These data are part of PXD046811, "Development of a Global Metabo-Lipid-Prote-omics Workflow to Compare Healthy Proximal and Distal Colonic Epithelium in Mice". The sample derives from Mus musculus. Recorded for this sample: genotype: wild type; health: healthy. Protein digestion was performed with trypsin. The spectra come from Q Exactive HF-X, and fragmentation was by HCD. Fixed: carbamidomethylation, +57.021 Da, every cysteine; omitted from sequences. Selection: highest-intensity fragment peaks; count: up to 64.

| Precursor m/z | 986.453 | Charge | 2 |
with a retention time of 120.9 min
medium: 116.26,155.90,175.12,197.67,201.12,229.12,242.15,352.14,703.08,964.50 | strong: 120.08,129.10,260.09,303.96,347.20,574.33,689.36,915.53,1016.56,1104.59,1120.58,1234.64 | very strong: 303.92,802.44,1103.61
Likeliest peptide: DGSFSDEMSTILDNLATR (0.99)
Intensity explained: 55%
Backbone bonds with an ion: 10 of 17
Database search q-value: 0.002
From protein: Pro-glucagon (Gcg, P55095)
Location: 148-165
Organism: Mus musculus
Observed mass: 1970.891 Da
Termini: one end was not made by the enzyme
Matched peaks: [(120.08, "imm(F)"), (175.12, "y1"), (201.12, "int LD-CO"), (229.12, "int LD"), (260.09, "b3"), (347.20, "y3"), (574.33, "y5"), (689.36, "y6"), (802.44, "y7"), (915.53, "y8"), (1016.56, "y9"), (1103.61, "y10"), (1234.64, "y11")]